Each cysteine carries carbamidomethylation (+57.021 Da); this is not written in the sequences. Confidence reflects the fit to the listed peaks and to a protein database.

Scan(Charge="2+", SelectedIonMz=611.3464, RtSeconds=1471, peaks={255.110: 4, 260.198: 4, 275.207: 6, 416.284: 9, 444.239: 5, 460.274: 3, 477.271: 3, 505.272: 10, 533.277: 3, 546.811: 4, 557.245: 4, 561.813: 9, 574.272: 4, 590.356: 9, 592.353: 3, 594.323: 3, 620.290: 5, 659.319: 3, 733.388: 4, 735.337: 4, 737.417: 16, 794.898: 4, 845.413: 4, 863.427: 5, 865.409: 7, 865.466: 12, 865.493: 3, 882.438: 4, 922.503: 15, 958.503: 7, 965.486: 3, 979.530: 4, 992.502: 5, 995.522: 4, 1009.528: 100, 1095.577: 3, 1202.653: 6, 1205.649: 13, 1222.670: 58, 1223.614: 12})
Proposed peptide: VISGQFLSDKK (0.99)
Monoisotopic mass: 1220.6765 Da
Cleavages seen: 8 of 10
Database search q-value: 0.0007
Observed mass: 1220.678 Da
Ion assignments: 275.207 -> y2 | 477.271 -> y4 | 590.356 -> y5 | 737.417 -> y6 | 865.466 -> y7 | 922.503 -> y8 | 1009.528 -> y9 | 505.272 -> y9^2 | 561.813 -> y10^2 | 992.502 -> y9-NH3

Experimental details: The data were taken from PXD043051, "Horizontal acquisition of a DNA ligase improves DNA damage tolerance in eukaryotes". The material is from Adineta vaga. Conditions of this sample: material: whole animal soluble protein extract. The sample was digested using trypsin. Analysis was carried out on timsTOF Pro.